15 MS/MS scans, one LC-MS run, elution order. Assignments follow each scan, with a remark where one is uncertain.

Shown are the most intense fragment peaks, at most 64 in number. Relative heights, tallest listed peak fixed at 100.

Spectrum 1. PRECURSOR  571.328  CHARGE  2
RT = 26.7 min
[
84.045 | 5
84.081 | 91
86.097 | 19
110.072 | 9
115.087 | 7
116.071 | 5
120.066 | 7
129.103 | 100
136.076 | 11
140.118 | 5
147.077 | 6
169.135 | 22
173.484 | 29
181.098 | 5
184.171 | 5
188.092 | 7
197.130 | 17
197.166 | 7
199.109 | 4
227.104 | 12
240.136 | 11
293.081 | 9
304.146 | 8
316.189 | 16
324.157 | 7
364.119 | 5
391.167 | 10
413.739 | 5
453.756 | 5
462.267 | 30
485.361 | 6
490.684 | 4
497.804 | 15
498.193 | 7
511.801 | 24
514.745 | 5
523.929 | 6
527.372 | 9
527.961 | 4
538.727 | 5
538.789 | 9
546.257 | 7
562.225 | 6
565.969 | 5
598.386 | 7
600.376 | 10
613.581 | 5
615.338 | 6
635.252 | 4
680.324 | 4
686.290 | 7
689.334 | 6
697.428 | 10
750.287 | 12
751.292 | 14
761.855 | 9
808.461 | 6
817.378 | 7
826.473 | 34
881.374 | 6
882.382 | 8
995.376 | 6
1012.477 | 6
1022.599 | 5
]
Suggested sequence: KLKETPEPVT (fairly confident)
Mods: none; Elemental formula: C51H88N12O17; Share of listed intensity explained: 36%; Bond coverage: 5 of 9; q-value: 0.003
Assignments: 84.045 [E-H2O immonium] | 84.081 [K-NH3 immonium] | 86.097 [L/I immonium] | 120.066 [y1] | 316.189 [y3] | 324.157 [int(PEP)] | 413.739 [b7++] | 453.756 [b8-NH3++] | 462.267 [b8++] | 511.801 [b9++] | 600.376 [b5] | 697.428 [b6] | 808.461 [b7-H2O] | 826.473 [b7] | 1022.599 [b9]

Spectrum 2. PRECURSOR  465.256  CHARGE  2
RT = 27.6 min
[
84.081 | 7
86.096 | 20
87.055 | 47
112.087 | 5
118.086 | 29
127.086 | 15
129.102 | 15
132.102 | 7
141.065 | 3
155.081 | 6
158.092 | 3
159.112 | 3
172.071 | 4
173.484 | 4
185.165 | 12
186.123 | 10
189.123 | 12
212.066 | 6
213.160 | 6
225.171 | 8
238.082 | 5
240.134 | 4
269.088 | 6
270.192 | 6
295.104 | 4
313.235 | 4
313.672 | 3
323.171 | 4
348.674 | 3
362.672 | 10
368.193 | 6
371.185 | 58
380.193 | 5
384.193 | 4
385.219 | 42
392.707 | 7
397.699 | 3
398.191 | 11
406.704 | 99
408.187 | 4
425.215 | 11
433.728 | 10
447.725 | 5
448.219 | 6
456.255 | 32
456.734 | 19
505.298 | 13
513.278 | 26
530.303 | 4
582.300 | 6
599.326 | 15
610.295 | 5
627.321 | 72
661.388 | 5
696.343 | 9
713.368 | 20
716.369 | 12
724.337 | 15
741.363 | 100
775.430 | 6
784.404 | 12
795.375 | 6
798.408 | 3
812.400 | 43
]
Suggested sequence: GPNGVGKSTL (tentative)
Assignments: 84.081 [K-NH3 immonium] | 86.096 [L/I immonium] | 87.055 [N immonium] | 127.086 [a2] | 132.102 [y1] | 155.081 [b2] | 408.187 [b5-NH3] | 425.215 [b5] | 456.255 [parent-H2O++] | 505.298 [y5] | 661.388 [y7] | 775.430 [y8] | 798.408 [b9]

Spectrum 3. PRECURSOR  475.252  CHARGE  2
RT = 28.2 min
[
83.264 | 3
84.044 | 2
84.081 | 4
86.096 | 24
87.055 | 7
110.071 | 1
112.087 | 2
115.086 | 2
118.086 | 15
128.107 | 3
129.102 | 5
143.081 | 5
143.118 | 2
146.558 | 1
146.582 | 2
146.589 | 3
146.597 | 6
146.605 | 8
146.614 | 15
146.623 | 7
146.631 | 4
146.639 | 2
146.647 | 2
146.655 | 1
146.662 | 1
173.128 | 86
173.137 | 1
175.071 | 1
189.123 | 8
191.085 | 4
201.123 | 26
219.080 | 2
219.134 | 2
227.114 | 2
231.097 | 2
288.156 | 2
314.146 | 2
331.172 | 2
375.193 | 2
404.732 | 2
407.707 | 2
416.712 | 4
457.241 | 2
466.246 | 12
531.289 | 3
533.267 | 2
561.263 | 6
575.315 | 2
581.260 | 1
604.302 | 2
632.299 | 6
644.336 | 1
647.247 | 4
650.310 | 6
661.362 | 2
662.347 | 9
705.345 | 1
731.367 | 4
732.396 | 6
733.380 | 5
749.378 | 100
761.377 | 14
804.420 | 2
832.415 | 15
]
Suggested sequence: SLSSRTEAV (fairly confident)
Mods: none; Elemental formula: C38H68N12O16; Share of listed intensity explained: 71%; Bond coverage: 6 of 8; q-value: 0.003
Assignments: 84.044 [E-H2O immonium] | 86.096 [L/I immonium] | 112.087 [R-NH3 immonium] | 118.086 [y1] | 173.128 [a2] | 175.071 [int(SS)] | 189.123 [y2] | 201.123 [b2] | 231.097 [int(TE)] | 288.156 [b3] | 331.172 [int(SSR)] | 407.707 [b8-H2O++] | 416.712 [b8++] | 466.246 [parent-H2O++] | 531.289 [b5] | 575.315 [y5] | 644.336 [y6-H2O] | 662.347 [y6] | 731.367 [y7-H2O] | 733.380 [a7] | 749.378 [y7] | 761.377 [b7] | 804.420 [a8] | 832.415 [b8]

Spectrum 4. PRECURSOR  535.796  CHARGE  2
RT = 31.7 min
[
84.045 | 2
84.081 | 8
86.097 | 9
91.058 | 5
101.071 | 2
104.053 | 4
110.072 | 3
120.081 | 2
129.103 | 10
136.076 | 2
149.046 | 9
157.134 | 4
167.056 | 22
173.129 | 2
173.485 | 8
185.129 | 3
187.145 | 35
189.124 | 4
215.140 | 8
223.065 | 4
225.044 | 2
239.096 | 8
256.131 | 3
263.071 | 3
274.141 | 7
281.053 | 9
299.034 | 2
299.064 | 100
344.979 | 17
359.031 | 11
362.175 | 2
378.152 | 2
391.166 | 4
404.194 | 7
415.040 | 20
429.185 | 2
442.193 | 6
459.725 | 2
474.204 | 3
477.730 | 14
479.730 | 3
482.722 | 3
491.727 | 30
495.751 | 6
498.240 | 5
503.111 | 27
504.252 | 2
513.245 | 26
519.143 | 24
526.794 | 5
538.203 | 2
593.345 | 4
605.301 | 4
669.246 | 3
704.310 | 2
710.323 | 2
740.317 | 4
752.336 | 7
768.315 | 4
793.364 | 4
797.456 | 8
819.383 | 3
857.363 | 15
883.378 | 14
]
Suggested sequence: unknown

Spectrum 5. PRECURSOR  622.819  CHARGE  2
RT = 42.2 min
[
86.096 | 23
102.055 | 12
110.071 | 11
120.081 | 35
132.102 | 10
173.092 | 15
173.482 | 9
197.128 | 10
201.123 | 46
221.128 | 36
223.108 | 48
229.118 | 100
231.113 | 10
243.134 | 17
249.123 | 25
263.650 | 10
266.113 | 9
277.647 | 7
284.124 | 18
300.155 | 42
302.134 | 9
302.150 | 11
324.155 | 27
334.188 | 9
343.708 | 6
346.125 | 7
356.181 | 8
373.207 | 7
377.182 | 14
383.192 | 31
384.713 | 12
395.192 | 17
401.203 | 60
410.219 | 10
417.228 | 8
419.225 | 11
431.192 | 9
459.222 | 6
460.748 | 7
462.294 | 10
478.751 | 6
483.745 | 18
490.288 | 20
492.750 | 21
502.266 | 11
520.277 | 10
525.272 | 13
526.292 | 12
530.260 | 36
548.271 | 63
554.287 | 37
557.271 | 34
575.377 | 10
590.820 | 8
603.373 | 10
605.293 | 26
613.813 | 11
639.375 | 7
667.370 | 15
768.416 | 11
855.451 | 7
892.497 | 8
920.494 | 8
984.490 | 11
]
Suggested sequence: RLM(ox)HLTSEEL (fairly confident)
Mods: oxidation on M3; Elemental formula: C52H89N15O18S; Share of listed intensity explained: 35%; Bond coverage: 7 of 9; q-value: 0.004
Assignments: 86.096 [L/I immonium] | 102.055 [E immonium] | 110.071 [H immonium] | 132.102 [y1] | 243.134 [y2-H2O] | 334.188 [b5++] | 346.125 [int(SEE)] | 384.713 [b6++] | 417.228 [b3] | 419.225 [b7-H2O++] | 483.745 [b8-H2O++] | 490.288 [b4-CH4SO] | 492.750 [b8++] | 526.292 [a4] | 548.271 [b9-H2O++] | 554.287 [b4] | 557.271 [b9++] | 590.820 [parent-CH4SO++] | 603.373 [b5-CH4SO] | 613.813 [parent-H2O++] | 639.375 [a5] | 667.370 [b5] | 768.416 [b6] | 855.451 [b7] | 920.494 [b8-CH4SO] | 984.490 [b8]

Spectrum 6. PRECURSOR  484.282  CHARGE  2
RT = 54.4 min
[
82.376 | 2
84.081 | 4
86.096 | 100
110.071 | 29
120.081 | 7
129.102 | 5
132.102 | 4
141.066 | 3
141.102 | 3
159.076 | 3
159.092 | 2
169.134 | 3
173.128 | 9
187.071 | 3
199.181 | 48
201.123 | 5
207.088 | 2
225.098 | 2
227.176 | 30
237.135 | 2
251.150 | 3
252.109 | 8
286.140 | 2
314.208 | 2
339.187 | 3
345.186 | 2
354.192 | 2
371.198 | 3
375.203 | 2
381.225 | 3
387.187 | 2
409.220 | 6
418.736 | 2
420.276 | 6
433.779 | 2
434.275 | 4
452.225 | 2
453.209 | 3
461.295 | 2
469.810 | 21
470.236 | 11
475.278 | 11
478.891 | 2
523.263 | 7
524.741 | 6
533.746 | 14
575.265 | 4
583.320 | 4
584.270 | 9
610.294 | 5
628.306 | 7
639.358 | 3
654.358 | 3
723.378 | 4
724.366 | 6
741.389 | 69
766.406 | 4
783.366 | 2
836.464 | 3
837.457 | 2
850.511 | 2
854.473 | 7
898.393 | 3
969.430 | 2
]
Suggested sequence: LLSAIHNSL (confident)
Mods: none; Elemental formula: C43H74N12O13; Share of listed intensity explained: 69%; Bond coverage: 6 of 8; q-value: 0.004
Assignments: 86.096 [L/I immonium] | 110.071 [H immonium] | 132.102 [y1] | 141.066 [int(SA-H2O)] | 159.076 [int(SA)] | 199.181 [a2] | 201.123 [y2-H2O] | 227.176 [b2] | 251.150 [int(IH)] | 252.109 [int(HN)] | 314.208 [b3] | 371.198 [y7++] | 409.220 [int(SAIH)] | 418.736 [b8++] | 452.225 [y4-H2O] | 453.209 [y4-NH3] | 470.236 [y4] | 475.278 [parent-H2O++] | 583.320 [y5] | 654.358 [y6] | 723.378 [y7-H2O] | 724.366 [y7-NH3] | 741.389 [y7] | 836.464 [b8] | 854.473 [y8]

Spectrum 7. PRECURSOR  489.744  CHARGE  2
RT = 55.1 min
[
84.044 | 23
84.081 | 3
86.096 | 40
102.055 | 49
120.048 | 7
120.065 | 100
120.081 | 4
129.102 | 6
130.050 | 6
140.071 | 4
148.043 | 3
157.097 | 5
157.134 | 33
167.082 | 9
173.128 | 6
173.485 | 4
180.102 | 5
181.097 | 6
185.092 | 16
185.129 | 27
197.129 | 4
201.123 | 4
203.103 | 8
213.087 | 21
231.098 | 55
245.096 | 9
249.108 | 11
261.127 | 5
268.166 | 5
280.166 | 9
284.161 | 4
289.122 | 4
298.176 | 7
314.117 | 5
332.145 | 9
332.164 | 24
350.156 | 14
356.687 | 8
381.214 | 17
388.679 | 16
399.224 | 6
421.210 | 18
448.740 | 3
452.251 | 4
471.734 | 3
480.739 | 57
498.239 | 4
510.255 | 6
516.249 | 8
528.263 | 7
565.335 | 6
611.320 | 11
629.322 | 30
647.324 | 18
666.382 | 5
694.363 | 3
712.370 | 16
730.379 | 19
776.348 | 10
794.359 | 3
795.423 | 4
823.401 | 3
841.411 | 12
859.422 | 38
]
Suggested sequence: ALM(ox)PSLTET (confident)
Mods: oxidation on M3; Elemental formula: C41H71N9O16S; Share of listed intensity explained: 77%; Bond coverage: 6 of 8; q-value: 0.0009
Assignments: 84.044 [E-H2O immonium] | 86.096 [L/I immonium] | 102.055 [y1-H2O] | 120.065 [y1] | 157.097 [int(PS-CO)] | 157.134 [a2] | 167.082 [int(PS-H2O)] | 173.128 [int(SL-CO)] | 185.092 [int(PS)] | 185.129 [b2] | 201.123 [int(SL)] | 231.098 [y2-H2O] | 245.096 [int(M(ox)P)] | 249.108 [y2] | 261.127 [int(LM(ox))] | 268.166 [b3-CH4SO] | 280.166 [int(PSL-H2O)] | 298.176 [int(PSL)] | 332.145 [y3-H2O] | 332.164 [b3] | 350.156 [y3] | 399.224 [int(PSLT)] | 452.251 [b5-CH4SO] | 480.739 [parent-H2O++] | 498.239 [b5-H2O] | 516.249 [b5] | 528.263 [int(PSLTE)] | 565.335 [b6-CH4SO] | 611.320 [b6-H2O] | 647.324 [y6] | 666.382 [b7-CH4SO] | 712.370 [b7-H2O] | 730.379 [b7] | 776.348 [y7-H2O] | 794.359 [y7] | 795.423 [b8-CH4SO] | 841.411 [b8-H2O] | 859.422 [b8]

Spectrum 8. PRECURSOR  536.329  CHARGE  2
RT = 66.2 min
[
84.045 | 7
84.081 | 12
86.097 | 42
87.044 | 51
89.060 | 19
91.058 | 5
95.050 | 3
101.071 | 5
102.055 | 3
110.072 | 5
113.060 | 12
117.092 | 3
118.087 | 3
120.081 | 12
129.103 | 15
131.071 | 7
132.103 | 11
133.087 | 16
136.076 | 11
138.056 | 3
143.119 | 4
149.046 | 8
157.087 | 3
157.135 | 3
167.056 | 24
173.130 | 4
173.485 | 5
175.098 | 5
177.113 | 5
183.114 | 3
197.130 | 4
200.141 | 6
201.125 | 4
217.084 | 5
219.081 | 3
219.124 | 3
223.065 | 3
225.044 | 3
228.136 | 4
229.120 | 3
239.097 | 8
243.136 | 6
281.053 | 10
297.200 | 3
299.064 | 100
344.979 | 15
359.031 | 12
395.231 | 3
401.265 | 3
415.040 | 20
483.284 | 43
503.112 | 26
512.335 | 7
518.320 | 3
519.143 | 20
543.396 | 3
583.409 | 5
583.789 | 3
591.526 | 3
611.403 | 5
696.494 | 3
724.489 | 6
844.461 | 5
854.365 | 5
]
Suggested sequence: not identified

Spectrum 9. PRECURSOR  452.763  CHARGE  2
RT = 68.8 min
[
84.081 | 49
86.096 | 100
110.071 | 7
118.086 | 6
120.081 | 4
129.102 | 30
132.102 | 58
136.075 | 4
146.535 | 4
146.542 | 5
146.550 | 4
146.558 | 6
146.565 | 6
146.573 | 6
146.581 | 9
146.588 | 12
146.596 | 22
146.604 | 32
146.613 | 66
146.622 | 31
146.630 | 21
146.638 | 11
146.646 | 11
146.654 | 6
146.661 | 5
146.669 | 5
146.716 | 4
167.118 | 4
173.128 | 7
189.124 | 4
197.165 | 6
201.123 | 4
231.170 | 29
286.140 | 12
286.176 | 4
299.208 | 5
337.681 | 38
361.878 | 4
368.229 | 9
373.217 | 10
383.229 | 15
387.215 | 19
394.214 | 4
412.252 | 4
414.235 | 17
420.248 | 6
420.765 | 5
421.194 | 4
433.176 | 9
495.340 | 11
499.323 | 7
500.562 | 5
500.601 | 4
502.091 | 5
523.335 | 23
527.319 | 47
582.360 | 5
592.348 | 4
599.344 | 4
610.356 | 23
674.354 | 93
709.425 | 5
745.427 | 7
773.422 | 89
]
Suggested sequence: KLGDLM(ox)VL (fairly confident)
Mods: oxidation on M6; Elemental formula: C40H73N9O12S; Share of listed intensity explained: 57%; Bond coverage: 5 of 7; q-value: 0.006
Assignments: 84.081 [K-NH3 immonium] | 86.096 [L/I immonium] | 132.102 [y1] | 231.170 [y2] | 286.140 [int(LGD)] | 299.208 [b3] | 337.681 [b6++] | 387.215 [b7++] | 414.235 [b4] | 420.765 [parent-CH4SO++] | 433.176 [int(GDLM(ox))] | 499.323 [a5] | 527.319 [b5] | 599.344 [y6-CH4SO] | 610.356 [b6-CH4SO] | 674.354 [b6] | 709.425 [b7-CH4SO] | 745.427 [a7] | 773.422 [b7]

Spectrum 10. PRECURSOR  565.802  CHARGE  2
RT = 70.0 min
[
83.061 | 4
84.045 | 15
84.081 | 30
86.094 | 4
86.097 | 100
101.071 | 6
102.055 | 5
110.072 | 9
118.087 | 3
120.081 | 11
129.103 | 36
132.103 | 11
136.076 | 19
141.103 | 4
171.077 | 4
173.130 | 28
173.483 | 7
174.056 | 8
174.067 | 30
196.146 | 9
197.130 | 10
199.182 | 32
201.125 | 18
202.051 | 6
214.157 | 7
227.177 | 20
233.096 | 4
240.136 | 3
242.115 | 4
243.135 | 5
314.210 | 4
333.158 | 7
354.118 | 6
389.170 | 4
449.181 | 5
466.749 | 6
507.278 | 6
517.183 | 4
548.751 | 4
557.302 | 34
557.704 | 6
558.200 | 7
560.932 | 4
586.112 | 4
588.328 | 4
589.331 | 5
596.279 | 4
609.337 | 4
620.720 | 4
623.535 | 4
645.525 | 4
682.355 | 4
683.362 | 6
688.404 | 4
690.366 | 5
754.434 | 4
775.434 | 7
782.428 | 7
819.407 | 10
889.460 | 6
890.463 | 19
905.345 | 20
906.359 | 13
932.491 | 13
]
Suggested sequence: not identified

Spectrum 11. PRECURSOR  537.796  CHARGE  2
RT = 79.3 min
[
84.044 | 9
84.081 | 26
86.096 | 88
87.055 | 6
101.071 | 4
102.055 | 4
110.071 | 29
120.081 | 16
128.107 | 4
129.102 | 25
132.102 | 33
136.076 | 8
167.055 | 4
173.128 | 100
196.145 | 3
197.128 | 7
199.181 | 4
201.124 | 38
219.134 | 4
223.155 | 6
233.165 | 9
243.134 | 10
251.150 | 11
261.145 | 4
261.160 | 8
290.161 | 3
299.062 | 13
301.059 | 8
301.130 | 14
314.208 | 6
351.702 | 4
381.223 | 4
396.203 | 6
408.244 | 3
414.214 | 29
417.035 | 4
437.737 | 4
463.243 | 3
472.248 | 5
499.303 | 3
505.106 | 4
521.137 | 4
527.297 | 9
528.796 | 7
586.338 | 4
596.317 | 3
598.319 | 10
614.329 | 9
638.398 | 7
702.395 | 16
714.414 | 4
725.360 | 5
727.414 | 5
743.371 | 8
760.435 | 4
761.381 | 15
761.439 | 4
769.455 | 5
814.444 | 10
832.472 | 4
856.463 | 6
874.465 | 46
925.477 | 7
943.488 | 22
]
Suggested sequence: SLLYHLSEL (fairly confident)
Mods: none; Elemental formula: C50H79N11O15; Share of listed intensity explained: 70%; Bond coverage: 7 of 8; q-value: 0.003
Assignments: 84.044 [E-H2O immonium] | 86.096 [L/I immonium] | 102.055 [E immonium] | 110.071 [H immonium] | 132.102 [y1] | 136.076 [Y immonium] | 173.128 [a2] | 201.124 [b2] | 223.155 [int(HL-CO)] | 243.134 [y2-H2O] | 251.150 [int(HL)] | 261.145 [y2] | 301.130 [int(YH)] | 314.208 [b3] | 414.214 [int(LYH)] | 437.737 [y7++] | 463.243 [b8-H2O++] | 472.248 [b8++] | 527.297 [int(LLYH)] | 586.338 [a5] | 596.317 [b5-H2O] | 598.319 [y5] | 614.329 [b5] | 727.414 [b6] | 743.371 [y6-H2O] | 761.381 [y6] | 814.444 [b7] | 856.463 [y7-H2O] | 874.465 [y7] | 925.477 [b8-H2O] | 943.488 [b8]

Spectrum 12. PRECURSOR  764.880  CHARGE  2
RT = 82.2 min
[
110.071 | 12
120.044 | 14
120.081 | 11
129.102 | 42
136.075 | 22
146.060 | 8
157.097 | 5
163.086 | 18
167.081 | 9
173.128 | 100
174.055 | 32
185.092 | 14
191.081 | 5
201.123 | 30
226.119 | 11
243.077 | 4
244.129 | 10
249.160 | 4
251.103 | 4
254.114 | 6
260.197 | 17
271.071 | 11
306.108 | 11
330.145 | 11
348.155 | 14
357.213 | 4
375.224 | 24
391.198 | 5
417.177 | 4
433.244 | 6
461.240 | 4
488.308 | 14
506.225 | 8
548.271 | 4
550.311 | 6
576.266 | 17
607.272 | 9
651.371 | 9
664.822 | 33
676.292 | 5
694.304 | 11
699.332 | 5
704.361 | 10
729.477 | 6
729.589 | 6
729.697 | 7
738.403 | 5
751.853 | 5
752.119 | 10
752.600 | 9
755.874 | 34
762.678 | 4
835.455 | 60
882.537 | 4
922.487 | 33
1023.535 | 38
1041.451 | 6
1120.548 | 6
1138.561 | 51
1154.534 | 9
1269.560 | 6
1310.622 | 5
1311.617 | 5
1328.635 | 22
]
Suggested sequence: unidentified

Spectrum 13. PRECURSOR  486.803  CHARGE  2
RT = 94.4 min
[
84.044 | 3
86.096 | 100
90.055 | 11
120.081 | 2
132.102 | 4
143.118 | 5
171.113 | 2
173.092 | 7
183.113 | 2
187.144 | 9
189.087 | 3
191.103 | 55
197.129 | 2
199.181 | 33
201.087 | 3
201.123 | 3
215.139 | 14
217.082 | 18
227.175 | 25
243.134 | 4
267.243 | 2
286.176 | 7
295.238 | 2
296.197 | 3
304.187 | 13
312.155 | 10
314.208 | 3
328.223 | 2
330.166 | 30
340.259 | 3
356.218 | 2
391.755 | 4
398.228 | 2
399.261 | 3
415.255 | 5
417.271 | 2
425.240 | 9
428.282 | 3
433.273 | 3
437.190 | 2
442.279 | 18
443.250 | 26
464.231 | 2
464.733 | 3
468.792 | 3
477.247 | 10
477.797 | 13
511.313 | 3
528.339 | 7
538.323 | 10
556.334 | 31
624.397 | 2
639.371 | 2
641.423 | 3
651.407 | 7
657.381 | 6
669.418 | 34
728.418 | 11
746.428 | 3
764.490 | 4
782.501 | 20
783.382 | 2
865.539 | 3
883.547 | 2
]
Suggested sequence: IISELILTA (fairly confident) or LSELIILTA (doubtful)
Different peptides fit this precursor.
Mods: none; Elemental formula: C45H81N9O14; Share of listed intensity explained: 86%; Bond coverage: 7 of 8; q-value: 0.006
Assignments, taking the likeliest candidate: 84.044 [E-H2O immonium] | 86.096 [L/I immonium] | 90.055 [y1] | 173.092 [y2-H2O] | 183.113 [int(IS-H2O)] | 187.144 [int(LT-CO)] | 189.087 [int(SE-CO)] | 191.103 [y2] | 197.129 [int(LT-H2O)] | 199.181 [a2] | 201.123 [int(IS)] | 215.139 [int(LT)] | 217.082 [int(SE)] | 227.175 [b2] | 243.134 [int(EL)] | 286.176 [y3-H2O] | 296.197 [b3-H2O] | 304.187 [y3] | 312.155 [int(ISE-H2O)] | 314.208 [b3] | 328.223 [int(ILT)] | 330.166 [int(ISE)] | 340.259 [int(LIL)] | 356.218 [int(ELI)] | 399.261 [y4-H2O] | 415.255 [a4] | 417.271 [y4] | 425.240 [b4-H2O] | 443.250 [b4] | 477.797 [parent-H2O++] | 528.339 [a5] | 538.323 [b5-H2O] | 556.334 [b5] | 641.423 [a6] | 651.407 [b6-H2O] | 669.418 [b6] | 728.418 [y7-H2O] | 746.428 [y7] | 764.490 [b7-H2O] | 782.501 [b7] | 865.539 [b8-H2O] | 883.547 [b8]

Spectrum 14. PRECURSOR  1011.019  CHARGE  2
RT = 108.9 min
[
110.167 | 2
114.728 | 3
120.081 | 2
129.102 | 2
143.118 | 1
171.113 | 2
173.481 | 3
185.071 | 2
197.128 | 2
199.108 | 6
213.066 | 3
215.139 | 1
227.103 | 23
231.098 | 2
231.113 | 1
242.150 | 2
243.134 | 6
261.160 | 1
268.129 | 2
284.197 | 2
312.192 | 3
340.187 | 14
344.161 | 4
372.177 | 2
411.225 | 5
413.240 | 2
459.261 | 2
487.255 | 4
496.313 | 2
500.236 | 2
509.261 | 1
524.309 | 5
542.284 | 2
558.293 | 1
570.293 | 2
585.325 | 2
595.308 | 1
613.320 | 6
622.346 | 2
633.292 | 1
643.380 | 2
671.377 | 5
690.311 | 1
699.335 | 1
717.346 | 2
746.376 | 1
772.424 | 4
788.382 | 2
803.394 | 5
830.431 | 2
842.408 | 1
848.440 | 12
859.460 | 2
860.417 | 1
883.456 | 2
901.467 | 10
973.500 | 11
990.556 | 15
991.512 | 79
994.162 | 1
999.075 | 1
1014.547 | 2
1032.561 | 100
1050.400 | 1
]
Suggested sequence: unassigned

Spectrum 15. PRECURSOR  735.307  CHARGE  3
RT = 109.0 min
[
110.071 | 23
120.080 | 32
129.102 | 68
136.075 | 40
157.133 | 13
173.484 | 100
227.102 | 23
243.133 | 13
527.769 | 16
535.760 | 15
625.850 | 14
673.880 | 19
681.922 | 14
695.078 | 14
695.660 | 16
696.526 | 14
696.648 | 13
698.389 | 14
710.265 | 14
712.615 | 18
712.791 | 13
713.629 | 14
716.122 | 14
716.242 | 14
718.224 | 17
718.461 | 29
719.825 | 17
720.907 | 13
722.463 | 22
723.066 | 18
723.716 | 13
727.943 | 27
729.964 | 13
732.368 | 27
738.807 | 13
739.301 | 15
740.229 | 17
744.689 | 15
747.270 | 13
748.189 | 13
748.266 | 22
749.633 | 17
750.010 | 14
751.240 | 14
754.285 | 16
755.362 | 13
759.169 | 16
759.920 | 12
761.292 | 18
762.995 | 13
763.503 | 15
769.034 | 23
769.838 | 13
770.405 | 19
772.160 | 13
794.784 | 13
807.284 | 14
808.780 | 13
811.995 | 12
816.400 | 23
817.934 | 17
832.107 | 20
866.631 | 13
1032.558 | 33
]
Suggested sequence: unassigned

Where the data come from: The sample was sourced from Homo sapiens. The study characterises the HLA class I immunopeptidome of an Ewing sarcoma cell line expressing HLA-A*02:01 to find presented epitopes of the tumour-associated antigen LOXHD1. Cells were analysed before and after interferon gamma exposure, and the eluted peptides were fractionated into pools before LC-MS. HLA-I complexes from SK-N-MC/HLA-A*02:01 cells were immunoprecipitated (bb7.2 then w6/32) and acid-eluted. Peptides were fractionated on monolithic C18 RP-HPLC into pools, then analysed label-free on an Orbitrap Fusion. Sample conditions: run type: fraction series; strain: SK-N-MC expressing HLA-A*02:01; material: cells; health: Ewing sarcoma; treatment: interferon gamma; dose: 100 IU/mL; time: 24 h; extract: HLA class I peptides (bb7.2 immunoprecipitation); fraction: 10. Protease treatment was omitted before the peptides were measured. The measurements used Orbitrap Fusion as the mass spectrometer and HCD for fragmentation.